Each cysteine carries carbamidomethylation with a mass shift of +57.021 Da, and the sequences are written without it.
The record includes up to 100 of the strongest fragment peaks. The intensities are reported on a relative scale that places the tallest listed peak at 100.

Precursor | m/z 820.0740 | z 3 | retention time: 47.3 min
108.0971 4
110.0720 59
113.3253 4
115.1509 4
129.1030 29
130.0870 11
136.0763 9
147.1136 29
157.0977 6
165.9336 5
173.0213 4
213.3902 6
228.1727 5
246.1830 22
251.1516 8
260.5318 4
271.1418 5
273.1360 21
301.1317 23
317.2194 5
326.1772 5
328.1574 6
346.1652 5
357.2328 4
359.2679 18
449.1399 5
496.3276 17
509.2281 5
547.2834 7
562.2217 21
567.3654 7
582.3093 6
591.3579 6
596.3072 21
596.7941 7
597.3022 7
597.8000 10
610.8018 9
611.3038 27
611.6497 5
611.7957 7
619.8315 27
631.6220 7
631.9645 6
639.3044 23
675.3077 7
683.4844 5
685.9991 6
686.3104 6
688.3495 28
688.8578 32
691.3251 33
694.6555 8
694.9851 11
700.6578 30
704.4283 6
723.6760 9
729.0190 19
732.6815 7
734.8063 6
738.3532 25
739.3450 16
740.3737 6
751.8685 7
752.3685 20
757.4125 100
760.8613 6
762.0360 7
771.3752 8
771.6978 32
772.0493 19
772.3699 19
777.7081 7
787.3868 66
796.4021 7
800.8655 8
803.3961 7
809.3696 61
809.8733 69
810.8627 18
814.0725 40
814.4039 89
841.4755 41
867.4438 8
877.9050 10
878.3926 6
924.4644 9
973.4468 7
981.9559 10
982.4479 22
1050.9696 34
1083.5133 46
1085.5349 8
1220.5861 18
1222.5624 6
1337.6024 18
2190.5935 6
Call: VGNPLDRDTDHGPQN[Deamidated]HHAHLVK
Assignment confidence: fairly high, 90%
Also possible: VGNPLDRDTDHGPQ[Deamidated]NHHAHLVK (very low, 5%)
Formula: C104H160N36O34; Calculated mass: 2457.1898 Da; Precursor mass error: +4.2 ppm; Cleavages seen: 15 of 21; Precursor neutral mass: 2457.200 Da; Order not shown by the fragments: V1-G2, P4-D6, R7-D8, T9-D10, P13-Q14
What each peak is, taking the likeliest candidate:
  110.07 imm(H)
  129.10 a2
  130.09 y1-NH3
  147.11 y1
  157.10 b2
  228.17 y2-H2O
  246.18 y2
  251.15 internal HL
  271.14 b3
  346.17 internal HHA
  359.27 y3
  496.33 y4
  567.37 y5
  596.31 b6
  597.30 internal PLDRD
  610.80 b11++
  611.30 y11-NH3++
  619.83 y11++
  639.30 b12++
  686.31 internal PQN[Deamidated]HHA
  688.35 y12++
  704.43 y6
  751.87 b14++
  787.39 y14-H2O++
  796.40 y14++
  800.87 b15-NH3++
  809.37 b15++
  809.87 b15++ 13C
  814.07 precursor-H2O+++
  814.40 precursor-NH3+++
  841.48 y7
  867.44 b8
  877.91 b16++
  973.45 b18-NH3++
  981.96 b18++
  1083.51 b10
  1085.53 y19-H2O++
  1220.59 b11

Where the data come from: The sample under study is from Homo sapiens. Experimental condition: method: Q Exactive, LC-MS/MS. Protein cleavage by trypsin. The technique used to fragment the peptides was HCD.